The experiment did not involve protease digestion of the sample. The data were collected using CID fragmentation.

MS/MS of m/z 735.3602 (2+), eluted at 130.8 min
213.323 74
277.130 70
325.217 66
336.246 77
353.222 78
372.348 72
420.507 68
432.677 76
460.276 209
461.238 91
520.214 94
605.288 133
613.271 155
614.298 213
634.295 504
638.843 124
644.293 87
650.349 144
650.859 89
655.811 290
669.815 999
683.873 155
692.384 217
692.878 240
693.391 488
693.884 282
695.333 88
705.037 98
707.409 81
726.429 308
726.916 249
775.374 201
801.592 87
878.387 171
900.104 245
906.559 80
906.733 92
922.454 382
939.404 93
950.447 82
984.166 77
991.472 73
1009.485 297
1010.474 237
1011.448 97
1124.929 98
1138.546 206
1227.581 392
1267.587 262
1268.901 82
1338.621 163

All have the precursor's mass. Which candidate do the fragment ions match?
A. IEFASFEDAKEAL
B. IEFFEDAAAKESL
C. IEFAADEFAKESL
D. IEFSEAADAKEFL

It's A: IEFASFEDAKEAL.

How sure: 0.99
Assigned peaks:
m/z 669.815: b12^2
m/z 634.295: b11^2
m/z 1227.581: y11
m/z 922.454: y8
m/z 1009.485: y9
m/z 1267.587: b11
m/z 614.298: y11^2
m/z 460.276: y4
m/z 1138.546: b10
m/z 775.374: y7
m/z 1338.621: b12
m/z 605.288: y11-H2O^2
m/z 939.404: b8
m/z 461.238: b4
m/z 695.333: b6
m/z 991.472: y9-H2O